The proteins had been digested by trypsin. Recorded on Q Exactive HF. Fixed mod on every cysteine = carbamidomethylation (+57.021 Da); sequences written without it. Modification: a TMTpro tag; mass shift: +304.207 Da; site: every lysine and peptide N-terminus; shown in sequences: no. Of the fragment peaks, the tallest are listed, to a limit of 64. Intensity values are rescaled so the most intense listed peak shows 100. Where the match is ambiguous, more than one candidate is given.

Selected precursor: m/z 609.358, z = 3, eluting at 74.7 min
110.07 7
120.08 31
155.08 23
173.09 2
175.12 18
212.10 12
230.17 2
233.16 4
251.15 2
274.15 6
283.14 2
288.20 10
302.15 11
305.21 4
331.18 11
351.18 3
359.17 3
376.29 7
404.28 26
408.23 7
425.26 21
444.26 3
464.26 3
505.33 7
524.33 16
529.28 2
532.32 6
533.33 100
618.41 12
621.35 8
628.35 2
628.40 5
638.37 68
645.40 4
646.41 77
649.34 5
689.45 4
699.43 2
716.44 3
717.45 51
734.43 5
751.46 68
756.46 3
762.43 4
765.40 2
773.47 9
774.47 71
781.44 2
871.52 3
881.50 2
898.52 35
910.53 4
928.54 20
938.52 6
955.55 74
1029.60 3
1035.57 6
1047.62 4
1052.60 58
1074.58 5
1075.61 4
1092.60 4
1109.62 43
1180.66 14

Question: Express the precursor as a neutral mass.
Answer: It comes to 1825.052 Da, via (m/z − 1.00728) × 3.

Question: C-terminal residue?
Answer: Arginine (R)

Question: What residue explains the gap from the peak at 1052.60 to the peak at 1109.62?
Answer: Difference 57.02, in line with glycine (G) (residue mass 57.02).

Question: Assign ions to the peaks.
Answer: 175.12 (y1 +R), 288.20 (y2 +L), 425.26 (y3 +H), 524.33 (y4 +V), 638.37 (y5 +N), 751.46 (y6 +I), 898.52 (y7 +F), 955.55 (y8 +G), 1052.60 (y9 +P), 1109.62 (y10 +G), 1180.66 (y11 +A), 404.28 (b1 +V), 533.33 (b2 +E), 646.41 (b3 +I), 717.45 (b4 +A), 774.47 (b5 +G), 871.52 (b6 +P), 928.54 (b7 +G), 1075.61 (b8 +F), 408.23 (y3-NH3), 621.35 (y5-NH3), 734.43 (y6-NH3), 881.50 (y7-NH3), 938.52 (y8-NH3), 1035.57 (y9-NH3), 1092.60 (y10-NH3), 628.40 (b3-H2O), 699.43 (b4-H2O), 756.46 (b5-H2O), 910.53 (b7-H2O), 376.29 (a1), 505.33 (a2), 618.41 (a3), 689.45 (a4), 1047.62 (a8), 155.08 (GP internal), 212.10 (GPG internal), 251.15 (HL internal), 283.14 (AGPG internal), 302.15 (PGF internal), 351.18 (NVH internal), 359.17 (GPGF internal), 464.26 (INVH internal), 529.28 (PGFIN internal), 628.35 (PGFINV internal), 110.07 (immonium H), 120.08 (immonium F), 305.21 (whole tag)

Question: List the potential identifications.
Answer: VEIAGPGFINVHLR - 99%

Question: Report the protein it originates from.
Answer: Arginine--tRNA ligase, cytoplasmic (Rars1, P40329), residues 154 to 167.